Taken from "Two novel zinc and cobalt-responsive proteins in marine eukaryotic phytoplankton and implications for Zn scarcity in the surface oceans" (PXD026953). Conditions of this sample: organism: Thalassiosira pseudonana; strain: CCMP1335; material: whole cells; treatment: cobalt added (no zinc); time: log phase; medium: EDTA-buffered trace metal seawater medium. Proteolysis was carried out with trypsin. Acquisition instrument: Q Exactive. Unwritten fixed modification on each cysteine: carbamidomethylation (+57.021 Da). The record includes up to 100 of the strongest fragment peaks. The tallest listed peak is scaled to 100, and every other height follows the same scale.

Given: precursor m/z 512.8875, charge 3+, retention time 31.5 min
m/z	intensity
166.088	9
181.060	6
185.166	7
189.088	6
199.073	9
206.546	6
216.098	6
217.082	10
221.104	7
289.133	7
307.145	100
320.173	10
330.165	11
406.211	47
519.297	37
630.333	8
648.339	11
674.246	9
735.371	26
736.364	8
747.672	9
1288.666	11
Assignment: VM[Oxidation]HECESELVCK
Estimated confidence: probable, 90%
Modified residues: oxidation on M2; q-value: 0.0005; Protein match: H/ACA ribonucleoprotein complex subunit (THAPSDRAFT_22276, B8BZE8); Location: 47-58; Measured neutral mass: 1535.641 Da; Residues whose order the peaks leave open: V1-E6, C11-K12
Interpreted peaks: y2+ 307.145, y3+ 406.211, y4+ 519.297, y5+ 648.339, y6+ 735.371, y2-H2O+ 289.133, y5-H2O+ 630.333, b3-CH4SO+ 320.173, ES-CO internal 189.088, ES-H2O internal 199.073, ES internal 217.082, SEL internal 330.165